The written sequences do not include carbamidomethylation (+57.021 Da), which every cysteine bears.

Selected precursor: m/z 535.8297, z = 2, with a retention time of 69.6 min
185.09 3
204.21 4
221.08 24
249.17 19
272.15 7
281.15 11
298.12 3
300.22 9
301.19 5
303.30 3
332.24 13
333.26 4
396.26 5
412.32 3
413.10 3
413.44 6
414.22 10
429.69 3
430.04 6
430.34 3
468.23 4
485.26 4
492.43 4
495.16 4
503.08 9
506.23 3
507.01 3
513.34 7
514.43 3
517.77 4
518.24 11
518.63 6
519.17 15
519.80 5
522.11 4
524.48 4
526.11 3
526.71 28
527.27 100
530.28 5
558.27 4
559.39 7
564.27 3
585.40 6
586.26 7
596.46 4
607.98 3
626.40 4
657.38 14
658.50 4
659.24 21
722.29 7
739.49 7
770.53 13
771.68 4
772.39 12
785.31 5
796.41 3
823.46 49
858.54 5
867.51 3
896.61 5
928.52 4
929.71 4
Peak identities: precursor-H2O++ = 527.27, y7+ = 657.38, y4+ = 332.24, y8+ = 770.53, b5+ = 414.22, b8+ = 739.49, b6+ = 513.34, b4+ = 301.19, b5-H2O+ = 396.26, a11+ = 896.61, y8+ iso1 = 771.68, b7+ = 626.40, y2+ = 204.21, y10+ = 928.52, y7+ iso1 = 658.50, b10+ = 867.51, b6+ iso1 = 514.43
Leading candidate: AAGTLVILGAGK
ID confidence: secure
Other candidates: none in contention
Mods: none
Calculated monoisotopic mass: 1069.6495 Da
Precursor mass error: -4.4 ppm
Backbone bonds with an ion: 7 of 11
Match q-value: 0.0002
Measured neutral mass: 1069.645 Da
Stretches of unproven order: G3-T4, G9-A10, G11-K12

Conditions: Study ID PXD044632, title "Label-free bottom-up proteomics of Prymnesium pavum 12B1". Sample from Prymnesium parvum. The sample: strain: 12B1; material: lyophilized cell pellet; extract: tryptic peptides (urea/SDS lysate). Enzyme: trypsin. Tandem mass spectra were obtained on Orbitrap Fusion by means of CID fragmentation. Fragment tolerance: 0.5 m/z.